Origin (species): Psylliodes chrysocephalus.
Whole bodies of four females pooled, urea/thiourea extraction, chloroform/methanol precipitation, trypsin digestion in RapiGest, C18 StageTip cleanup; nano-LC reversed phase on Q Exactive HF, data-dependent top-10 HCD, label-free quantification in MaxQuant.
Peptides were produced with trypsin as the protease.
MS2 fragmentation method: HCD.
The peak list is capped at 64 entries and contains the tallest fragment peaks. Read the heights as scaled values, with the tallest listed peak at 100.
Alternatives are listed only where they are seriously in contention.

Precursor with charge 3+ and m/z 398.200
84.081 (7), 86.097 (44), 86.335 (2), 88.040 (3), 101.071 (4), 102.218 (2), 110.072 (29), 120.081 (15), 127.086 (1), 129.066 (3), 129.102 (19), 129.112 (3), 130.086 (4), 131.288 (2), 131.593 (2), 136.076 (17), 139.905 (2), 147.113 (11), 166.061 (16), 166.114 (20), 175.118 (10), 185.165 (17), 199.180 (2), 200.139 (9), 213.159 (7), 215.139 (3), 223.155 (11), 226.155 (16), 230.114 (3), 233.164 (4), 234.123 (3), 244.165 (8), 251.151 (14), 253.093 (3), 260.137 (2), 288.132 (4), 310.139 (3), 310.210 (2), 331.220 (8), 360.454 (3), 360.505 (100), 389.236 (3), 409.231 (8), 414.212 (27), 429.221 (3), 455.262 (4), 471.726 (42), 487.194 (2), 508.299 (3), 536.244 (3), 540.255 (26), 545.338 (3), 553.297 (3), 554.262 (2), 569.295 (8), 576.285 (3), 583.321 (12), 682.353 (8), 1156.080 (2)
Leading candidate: IHDAYFDRR, probability 0.98
Molecular formula: C53H77N17O15
Calculated monoisotopic mass: 1191.5785 Da
Matched intensity: 64%
Backbone bonds with an ion: 5 of 8
Taxon: Psylliodes chrysocephalus
Observed mass: 1191.578 Da
Identified fragments:
84.081 7 none
86.097 44 L/I immonium
86.335 2 none
88.040 3 D immonium
101.071 4 none
102.218 2 none
110.072 29 H immonium
120.081 15 F immonium
127.086 1 none
129.066 3 none
129.102 19 none
129.112 3 R immonium
130.086 4 none
131.288 2 none
131.593 2 none
136.076 17 Y immonium
139.905 2 none
147.113 11 none
166.061 16 none
166.114 20 y2++
175.118 10 y1
185.165 17 none
199.180 2 none
200.139 9 none
213.159 7 none
215.139 3 none
223.155 11 a2
226.155 16 none
230.114 3 none
233.164 4 none
234.123 3 none
244.165 8 none
251.151 14 b2
253.093 3 int(HD)
260.137 2 none
288.132 4 none
310.139 3 none
310.210 2 none
331.220 8 y2
360.454 3 none
360.505 100 y8+++
389.236 3 none
409.231 8 none
414.212 27 y6++
429.221 3 y3-NH3
455.262 4 none
471.726 42 y7++
487.194 2 int(HDAY)
508.299 3 none
536.244 3 none
540.255 26 y8++
545.338 3 none
553.297 3 none
554.262 2 none
569.295 8 none
576.285 3 y4-NH3
583.321 12 none
682.353 8 none
1156.080 2 none